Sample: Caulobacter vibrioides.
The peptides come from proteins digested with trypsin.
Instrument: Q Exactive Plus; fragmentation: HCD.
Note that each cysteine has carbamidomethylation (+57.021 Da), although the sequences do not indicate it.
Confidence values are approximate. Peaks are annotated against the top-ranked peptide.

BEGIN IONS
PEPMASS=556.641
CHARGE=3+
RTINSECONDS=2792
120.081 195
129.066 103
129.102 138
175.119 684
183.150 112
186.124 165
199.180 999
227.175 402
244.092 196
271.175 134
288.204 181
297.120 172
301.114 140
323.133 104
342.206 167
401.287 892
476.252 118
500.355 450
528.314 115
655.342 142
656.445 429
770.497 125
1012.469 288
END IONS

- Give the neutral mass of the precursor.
  The value is 1666.901 Da, the product of (m/z − 1.00728) and 3.

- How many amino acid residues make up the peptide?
  Its length is 16 residues.

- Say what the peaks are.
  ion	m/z
y1	175.119
y2	288.204
y3	401.287
y4	500.355
y6	656.445
b2	227.175
b3	342.206
b6	655.342
b10	1012.469
y2-NH3	271.175
a2	199.180
internal AG	129.066
internal DQ	244.092
internal DQG	301.114

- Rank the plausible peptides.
  - LLDQGQAGDNVGVLLR (0.95)

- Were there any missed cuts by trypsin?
  No, none.

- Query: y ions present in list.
  y1, y2, y3, y4 and y6.